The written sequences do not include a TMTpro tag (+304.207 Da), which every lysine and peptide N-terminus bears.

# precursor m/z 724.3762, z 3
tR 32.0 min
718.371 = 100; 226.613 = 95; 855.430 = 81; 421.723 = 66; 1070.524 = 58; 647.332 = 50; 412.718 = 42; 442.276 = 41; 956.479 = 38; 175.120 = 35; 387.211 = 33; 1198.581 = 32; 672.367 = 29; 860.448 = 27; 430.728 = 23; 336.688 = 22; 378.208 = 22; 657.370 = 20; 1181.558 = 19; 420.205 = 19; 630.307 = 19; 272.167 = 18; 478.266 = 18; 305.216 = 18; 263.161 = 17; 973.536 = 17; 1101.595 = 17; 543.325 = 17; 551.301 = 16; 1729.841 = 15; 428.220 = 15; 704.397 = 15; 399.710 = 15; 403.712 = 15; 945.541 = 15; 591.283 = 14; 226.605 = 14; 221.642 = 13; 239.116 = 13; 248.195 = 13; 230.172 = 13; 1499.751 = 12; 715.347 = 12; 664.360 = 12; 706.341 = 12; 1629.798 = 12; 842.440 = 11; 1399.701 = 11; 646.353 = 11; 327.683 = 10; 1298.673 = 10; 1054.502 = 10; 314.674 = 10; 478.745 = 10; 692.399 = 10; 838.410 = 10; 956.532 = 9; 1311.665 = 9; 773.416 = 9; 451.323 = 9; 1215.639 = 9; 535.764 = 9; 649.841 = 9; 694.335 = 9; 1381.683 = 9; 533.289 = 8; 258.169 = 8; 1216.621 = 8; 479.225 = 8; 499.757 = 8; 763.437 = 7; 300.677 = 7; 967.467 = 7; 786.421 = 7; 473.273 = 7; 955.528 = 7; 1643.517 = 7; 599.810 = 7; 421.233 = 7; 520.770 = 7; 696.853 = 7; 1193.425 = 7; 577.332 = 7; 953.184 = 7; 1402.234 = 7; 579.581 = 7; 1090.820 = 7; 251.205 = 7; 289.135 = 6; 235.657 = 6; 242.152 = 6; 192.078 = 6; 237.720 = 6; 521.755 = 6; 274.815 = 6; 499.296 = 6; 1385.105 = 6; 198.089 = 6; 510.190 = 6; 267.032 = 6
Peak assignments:
y(1) +R 175.12
y(3) +NM 420.21
y(4) +L 533.29
y(5) +N 647.33
y(6) +A 718.37
y(7) +H 855.43
y(7) 2+ 428.22
y(8) +T 956.48
y(8) 2+ 478.75
y(9) +N 1070.52
y(9) 2+ 535.76
y(10) +Q 1198.58
y(11) +L 1311.67
y(13) +TS 1499.75
y(15) +TE 1729.84
b(1) +H 442.28
b(1) 2+ 221.64
b(2) +T 543.33
b(2) 2+ 272.17
b(3) +E 672.37
b(3) 2+ 336.69
b(4) +T 773.42
b(4) 2+ 387.21
b(5) +S 860.45
b(5) 2+ 430.73
b(6) +L 973.54
b(7) +Q 1101.60
b(7) 2+ 551.30
b(8) +N 1215.64
y(2)-NH3 289.14
y(5)-NH3 630.31
y(7)-NH3 838.41
y(10)-NH3 1181.56
y(10)-NH3 2+ 591.28
y(12)-NH3 1381.68
b(2)-H2O 2+ 263.16
b(3)-H2O 2+ 327.68
b(4)-H2O 2+ 378.21
b(5)-H2O 842.44
b(5)-H2O 2+ 421.72
b(6)-H2O 955.53
b(6)-H2O 2+ 478.27
b(8)-NH3 2+ 599.81
b(9)-H2O 1298.67
b(9)-H2O 2+ 649.84
a(6) 945.54
int(TH) 239.12
int(LQ) 242.15
tag ion 305.22
Possible sequences: {"HTETSLQNTHANLNMR": 0.99}
Modifications: only the fixed ones | Explained intensity: 66% | Cleavages seen: 14 of 15 | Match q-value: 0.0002 | Protein: Gamma-aminobutyric acid receptor subunit alpha-4 (Gabra4, Q9D6F4) | Species: Mus musculus | Measured neutral mass: 2170.107 Da | Stretches of unproven order: N14-M15

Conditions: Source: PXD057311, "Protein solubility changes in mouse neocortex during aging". Sample origin: Mus musculus. Recorded for this sample: run type: fraction series; material: neocortex; fraction: basic pH fraction 54. enzyme=trypsin. The measurements used Orbitrap Exploris 480 as the mass spectrometer and HCD for fragmentation.